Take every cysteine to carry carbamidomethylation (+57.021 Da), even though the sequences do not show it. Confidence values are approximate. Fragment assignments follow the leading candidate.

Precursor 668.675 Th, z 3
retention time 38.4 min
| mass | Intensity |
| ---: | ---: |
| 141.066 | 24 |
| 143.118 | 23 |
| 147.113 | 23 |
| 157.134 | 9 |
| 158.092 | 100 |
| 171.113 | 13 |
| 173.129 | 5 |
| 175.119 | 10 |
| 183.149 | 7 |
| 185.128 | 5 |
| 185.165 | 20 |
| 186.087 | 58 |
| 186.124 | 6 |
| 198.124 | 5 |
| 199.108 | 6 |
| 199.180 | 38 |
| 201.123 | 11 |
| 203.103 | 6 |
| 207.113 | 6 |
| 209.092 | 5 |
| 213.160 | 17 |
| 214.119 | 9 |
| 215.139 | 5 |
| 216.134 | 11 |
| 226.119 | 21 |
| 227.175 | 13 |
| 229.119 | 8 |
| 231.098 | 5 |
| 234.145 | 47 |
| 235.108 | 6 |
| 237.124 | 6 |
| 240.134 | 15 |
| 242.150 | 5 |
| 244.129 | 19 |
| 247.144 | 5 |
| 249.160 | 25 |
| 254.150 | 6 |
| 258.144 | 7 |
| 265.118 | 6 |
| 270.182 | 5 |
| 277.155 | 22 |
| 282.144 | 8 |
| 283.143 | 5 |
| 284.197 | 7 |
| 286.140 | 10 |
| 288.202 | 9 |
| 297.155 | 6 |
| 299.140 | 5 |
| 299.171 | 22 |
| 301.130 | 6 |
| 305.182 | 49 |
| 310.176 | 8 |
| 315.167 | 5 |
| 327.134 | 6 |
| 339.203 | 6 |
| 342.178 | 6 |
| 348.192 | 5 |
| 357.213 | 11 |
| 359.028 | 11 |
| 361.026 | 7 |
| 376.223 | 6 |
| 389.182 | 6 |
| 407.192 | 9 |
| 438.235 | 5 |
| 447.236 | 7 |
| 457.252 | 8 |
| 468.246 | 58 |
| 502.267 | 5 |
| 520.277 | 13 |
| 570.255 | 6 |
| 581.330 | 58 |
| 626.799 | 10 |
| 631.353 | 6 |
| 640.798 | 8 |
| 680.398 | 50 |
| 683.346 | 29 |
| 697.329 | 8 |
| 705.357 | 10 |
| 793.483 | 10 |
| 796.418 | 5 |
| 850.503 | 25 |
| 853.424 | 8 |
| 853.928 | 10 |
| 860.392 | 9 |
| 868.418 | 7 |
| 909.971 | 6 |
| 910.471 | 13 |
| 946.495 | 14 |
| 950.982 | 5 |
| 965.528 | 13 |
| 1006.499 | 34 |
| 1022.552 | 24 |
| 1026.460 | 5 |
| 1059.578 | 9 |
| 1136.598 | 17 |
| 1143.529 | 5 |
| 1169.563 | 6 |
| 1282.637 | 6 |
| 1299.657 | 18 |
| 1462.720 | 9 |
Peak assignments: 147.113 [y1+ +K], 234.145 [y2+ +S], 305.182 [y3+ +A], 468.246 [y4+ +Y], 581.330 [y5+ +L], 680.398 [y6+ +V], 793.483 [y7+ +L], 850.503 [y8+ +G], 965.528 [y9+ +N(deam)], 1022.552 [y10+ +G], 1136.598 [y11+ +N], 1299.657 [y12+ +Y], 1462.720 [y13+ +Y], 853.424 [y15++ +DK], 909.971 [y16++ +L], 186.087 [b2+ +NA], 299.171 [b3+ +L], 705.357 [b6+ +DKY], 868.418 [b7+ +Y], 216.134 [y2-H2O+], 1282.637 [y12-NH3+], 282.144 [b3-NH3+], 158.092 [a2+], 143.118 [GL-CO internal], 157.134 [AL-CO internal], 171.113 [GL internal], 185.128 [AL internal], 185.165 [LV-CO internal], 201.123 [LD-CO internal], 207.113 [YA-CO internal], 213.160 [LV internal], 229.119 [LD internal], 235.108 [YA internal], 244.129 [DK internal], 249.160 [LY-CO internal], 270.182 [GLV internal], 277.155 [LY internal], 286.140 [N(deam)GL internal], 299.140 [YY-CO internal], 327.134 [YY internal], 348.192 [LYA internal], 357.213 [LDK internal], 376.223 [VLY internal], 407.192 [DKY internal], 520.277 [LDKY internal], 570.255 [DKYY internal], 853.928 [y15++ M+1], 910.471 [y16++ M+1]
Top hit: NALDKYYNGN(deam)GLVLYASK, firm, 99%
Mods: deamidation on N10; Elemental formula: C91H138N22O29; Share of listed intensity explained: 66%; Bonds covered: 15 of 17; Source protein: Diaminopimelate decarboxylase (lysA, A3DD89); Protein's organism: Acetivibrio thermocellus; Measured neutral mass: 2003.003 Da

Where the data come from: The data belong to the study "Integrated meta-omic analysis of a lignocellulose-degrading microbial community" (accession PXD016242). Conditions of this sample: organism: SEM1b microbial consortium (Ruminiclostridium thermocellum, Coprothermobacter proteolyticus, Methanothermobacter thermautotrophicus and others); material: cells from culture; medium: spruce cellulose medium; time: 23 h. Cleavage enzyme: trypsin. Instrument = Q Exactive; fragmentation = HCD.